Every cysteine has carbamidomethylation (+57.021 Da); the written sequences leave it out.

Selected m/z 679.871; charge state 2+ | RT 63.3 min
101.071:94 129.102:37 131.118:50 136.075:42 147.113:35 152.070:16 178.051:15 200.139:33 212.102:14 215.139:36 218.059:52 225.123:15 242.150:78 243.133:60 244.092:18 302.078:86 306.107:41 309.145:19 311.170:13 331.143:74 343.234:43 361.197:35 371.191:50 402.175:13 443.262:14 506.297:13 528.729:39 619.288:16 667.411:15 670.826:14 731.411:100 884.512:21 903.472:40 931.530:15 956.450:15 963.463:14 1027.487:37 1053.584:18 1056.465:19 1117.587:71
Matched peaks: 101.071 is Imm-Q | 129.102 is y1-H2O | 147.113 is y1 | 225.123 is b2-NH3 | 242.150 is b2 | 667.411 is y6-CH4SO | 731.411 is y6 | 931.530 is y8 | 1117.587 is y10
Proposed peptide: LQGETVPLM(ox)NIK (highly likely)
PTMs: oxidation on M9
Elemental formula: C59H103N15O19S
Theoretical neutral mass: 1357.7275 Da
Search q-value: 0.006
Protein: Septum site-determining protein MinD (BSQ49_04700, A0A3S6QTC1)
Residues: 239-250
Residues whose order the peaks leave open: L1-Q2, G3-E4, T5-V6, P7-I11

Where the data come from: Cleaved with trypsin. Fragmentation: HCD; instrument: Q Exactive HF.